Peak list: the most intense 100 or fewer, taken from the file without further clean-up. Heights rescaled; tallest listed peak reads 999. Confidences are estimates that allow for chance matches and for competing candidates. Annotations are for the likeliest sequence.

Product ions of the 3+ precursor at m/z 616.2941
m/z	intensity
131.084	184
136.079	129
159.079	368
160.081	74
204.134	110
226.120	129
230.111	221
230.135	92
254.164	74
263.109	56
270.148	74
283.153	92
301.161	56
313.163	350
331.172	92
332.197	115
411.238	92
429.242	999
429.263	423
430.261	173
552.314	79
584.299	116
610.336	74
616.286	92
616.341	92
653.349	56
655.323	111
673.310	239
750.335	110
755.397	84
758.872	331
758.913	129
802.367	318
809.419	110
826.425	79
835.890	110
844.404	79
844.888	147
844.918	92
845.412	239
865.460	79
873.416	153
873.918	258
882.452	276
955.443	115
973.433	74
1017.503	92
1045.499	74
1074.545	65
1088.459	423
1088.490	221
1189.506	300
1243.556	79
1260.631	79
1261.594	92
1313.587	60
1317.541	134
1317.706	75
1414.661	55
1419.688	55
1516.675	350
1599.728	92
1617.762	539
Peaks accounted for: y(2) (204.134), y(3) (332.197), y(4) (429.242), y(6) (673.310), y(7) (802.367), y(12) (1419.688), y(13) (1516.675), y(13)²⁺ (758.872), y(14) (1617.762), y(15)²⁺ (844.888), y(16)²⁺ (873.416), b(2) (159.079), b(3) (230.111), b(4) (331.172), b(6) (584.299), b(9) (882.452), b(10) (1045.499), y(4)-H2O (411.238), y(6)-H2O (655.323), y(13)-NH3²⁺ (750.335), y(14)-H2O (1599.728), y(15)-H2O²⁺ (835.890), b(4)-H2O (313.163), a(2) (131.084), parent³⁺ (616.286), internal-PQ (226.120), internal-PR (254.164), internal-ATP (270.148), Imm-Y (136.079), b(2) isotope (160.081), y(16)²⁺ isotope (873.918)
Suggested sequence: TGATPRPSNYEEDPQGK, 0.99
Molecular formula: C77H119N23O30
Monoisotopic mass: 1845.8493 Da
Share of listed intensity explained: 62%
Organism: Zea mays
Order not fixed by the main ion series: P7-N9, E12-D13, G16-K17

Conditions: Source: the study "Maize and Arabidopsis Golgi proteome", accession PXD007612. Organisms in this study: Arabidopsis thaliana and Zea mays. Peptides were generated by digestion with trypsin. Recorded on TripleTOF 5600.